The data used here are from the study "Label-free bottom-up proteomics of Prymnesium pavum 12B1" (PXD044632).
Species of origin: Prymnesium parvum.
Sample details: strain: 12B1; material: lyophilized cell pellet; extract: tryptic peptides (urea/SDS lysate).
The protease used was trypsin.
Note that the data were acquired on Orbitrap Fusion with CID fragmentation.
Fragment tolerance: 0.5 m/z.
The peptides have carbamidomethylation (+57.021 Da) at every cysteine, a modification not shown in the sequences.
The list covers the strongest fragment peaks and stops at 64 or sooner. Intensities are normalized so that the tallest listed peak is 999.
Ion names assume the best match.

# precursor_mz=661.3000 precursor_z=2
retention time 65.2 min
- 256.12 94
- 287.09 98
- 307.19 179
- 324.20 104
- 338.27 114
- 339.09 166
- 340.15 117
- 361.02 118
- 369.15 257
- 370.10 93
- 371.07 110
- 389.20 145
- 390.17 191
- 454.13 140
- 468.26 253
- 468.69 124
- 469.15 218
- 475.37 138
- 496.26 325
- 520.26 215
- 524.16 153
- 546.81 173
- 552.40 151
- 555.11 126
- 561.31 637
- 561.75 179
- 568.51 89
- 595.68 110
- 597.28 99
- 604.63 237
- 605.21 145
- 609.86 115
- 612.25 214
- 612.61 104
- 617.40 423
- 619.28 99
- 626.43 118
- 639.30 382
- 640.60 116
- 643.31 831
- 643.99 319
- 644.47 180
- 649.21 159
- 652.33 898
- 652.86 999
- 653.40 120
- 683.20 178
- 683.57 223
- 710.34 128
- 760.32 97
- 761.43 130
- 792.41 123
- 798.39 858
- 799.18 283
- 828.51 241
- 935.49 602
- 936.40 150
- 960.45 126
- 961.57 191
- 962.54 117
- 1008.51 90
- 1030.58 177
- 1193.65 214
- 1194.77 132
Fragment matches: y2+ 307.19, y3+ 454.13, y5+ 612.25, y7+ 798.39, y8+ 935.49, y8++ 468.26, y9++ 561.31, b4+ 524.16, b5+ 639.30, b6+ 710.34, b3-H2O+ 369.15, a4+ 496.26, prec-H2O++ 652.33, b3-H2O+ M+1 370.10, y8+ M+1 936.40
ID: LSWHDAGTFCK 0.99
Formula: C59H84N16O17S
Precursor mass error: -5.0 ppm
Explained intensity: 37%
Bonds covered: 7 of 10
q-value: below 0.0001
Protein: Plant heme peroxidase family profile domain-containing protein (AB1Y20_001053, A0AB34K9R8)
Protein positions: 61-71
Protein's organism: Prymnesium parvum
Precursor neutral mass: 1320.585 Da